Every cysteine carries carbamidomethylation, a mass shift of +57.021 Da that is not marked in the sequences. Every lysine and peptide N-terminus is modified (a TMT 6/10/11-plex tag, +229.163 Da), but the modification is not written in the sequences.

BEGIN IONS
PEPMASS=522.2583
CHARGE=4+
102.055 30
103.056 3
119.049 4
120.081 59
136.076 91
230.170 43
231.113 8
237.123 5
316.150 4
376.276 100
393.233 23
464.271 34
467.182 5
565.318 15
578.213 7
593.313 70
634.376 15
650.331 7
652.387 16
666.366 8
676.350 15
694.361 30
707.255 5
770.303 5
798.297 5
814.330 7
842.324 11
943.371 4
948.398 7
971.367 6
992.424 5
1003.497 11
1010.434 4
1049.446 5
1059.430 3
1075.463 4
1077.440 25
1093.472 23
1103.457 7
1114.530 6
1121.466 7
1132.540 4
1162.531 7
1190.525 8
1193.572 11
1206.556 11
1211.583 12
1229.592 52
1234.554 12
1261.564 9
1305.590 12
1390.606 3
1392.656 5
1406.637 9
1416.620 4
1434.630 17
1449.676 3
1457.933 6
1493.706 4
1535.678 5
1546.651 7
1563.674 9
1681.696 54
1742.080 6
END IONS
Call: YAETYPELAEEFK with a calcium ion in place of two protons (+37.947 Da) (unlocalised)
ID confidence: 90%
Source protein: Transketolase (tkt, P66962); Protein positions: 317-329; Taxon: Staphylococcus aureus; Precursor neutral mass: 2085.004 Da
Annotation:
376.276 → y1+
652.387 → y3+
1132.540 → y7+
1229.592 → y8+
1392.656 → y9+
1493.706 → y10+
393.233 → b1+
464.271 → b2+
593.313 → b3+
694.361 → b4+
1121.466 → b7+
1234.554 → b8+
1305.590 → b9+
1434.630 → b10+
1563.674 → b11+
634.376 → y3-H2O+
1114.530 → y7-H2O+
1211.583 → y8-H2O+
676.350 → b4-H2O+
1103.457 → b7-H2O+
1416.620 → b10-H2O+
565.318 → a3+
666.366 → a4+
1093.472 → a7+
1206.556 → a8+
1406.637 → a10+
1535.678 → a11+
578.213 → internal PE[Cation:Ca]LAE
707.255 → internal PE[Cation:Ca]LAEE
102.055 → immonium E
120.081 → immonium F
136.076 → immonium Y
230.170 → tag ion

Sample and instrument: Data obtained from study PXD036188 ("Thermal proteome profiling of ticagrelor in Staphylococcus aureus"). The sample is from Staphylococcus aureus. Cells or lysate treated with ticagrelor doses, heated across a temperature range; soluble protein collected, processed by modified SP3, trypsin-digested, TMT-labelled, analysed by shotgun LC-MS/MS on a Q Exactive Orbitrap. Sample details: tmt mix: ticagrelor doses and temperatures (2D thermal proteome profiling). The enzyme used for digestion was trypsin. Spectra were acquired on Q Exactive.